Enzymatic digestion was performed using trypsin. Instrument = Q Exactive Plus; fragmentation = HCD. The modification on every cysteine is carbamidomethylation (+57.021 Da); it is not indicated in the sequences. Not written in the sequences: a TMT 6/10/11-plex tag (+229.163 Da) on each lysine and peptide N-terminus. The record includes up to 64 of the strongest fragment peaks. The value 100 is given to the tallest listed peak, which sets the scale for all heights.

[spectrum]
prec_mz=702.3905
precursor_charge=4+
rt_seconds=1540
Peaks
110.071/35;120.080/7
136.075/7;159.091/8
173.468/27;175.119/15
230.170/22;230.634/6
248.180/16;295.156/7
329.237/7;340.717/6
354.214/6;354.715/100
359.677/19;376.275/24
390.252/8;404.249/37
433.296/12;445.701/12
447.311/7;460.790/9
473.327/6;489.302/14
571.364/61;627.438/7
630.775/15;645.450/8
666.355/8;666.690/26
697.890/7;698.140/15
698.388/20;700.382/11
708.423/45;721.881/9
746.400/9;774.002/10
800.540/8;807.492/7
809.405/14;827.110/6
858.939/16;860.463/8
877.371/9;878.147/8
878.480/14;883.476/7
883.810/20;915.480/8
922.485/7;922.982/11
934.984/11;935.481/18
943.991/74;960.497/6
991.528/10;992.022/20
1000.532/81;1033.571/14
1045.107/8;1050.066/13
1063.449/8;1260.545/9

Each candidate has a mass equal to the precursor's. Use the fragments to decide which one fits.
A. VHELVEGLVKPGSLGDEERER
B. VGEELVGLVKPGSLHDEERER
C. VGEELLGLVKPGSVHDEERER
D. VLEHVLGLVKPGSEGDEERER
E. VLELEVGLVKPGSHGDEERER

Best fit: D

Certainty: 99%
Marked peaks: 175.119 y1, 230.634 y3++, 295.156 y4++, 359.677 y5++, 445.701 y7++, 1260.545 y11, 630.775 y11++, 809.405 y12++, 858.939 y13++, 915.480 y14++, 943.991 y15++, 1000.532 y16++, 1050.066 y17++, 700.382 y17+++, 329.237 b1, 571.364 b3, 708.423 b4, 354.715 b4++, 807.492 b5, 404.249 b5++, 460.790 b6++, 489.302 b7++, 774.002 b10++, 1045.107 b16++, 878.147 b20+++, 934.984 y15-H2O++, 935.481 y15-NH3++, 991.528 y16-H2O++, 992.022 y16-NH3++, 697.890 precursor-H2O++++, 698.140 precursor-NH3++++, 627.438 int GLVK, 110.071 imm. H, 230.170 whole tag, 698.388 precursor-NH3++++ M+1, 878.480 b20+++ M+1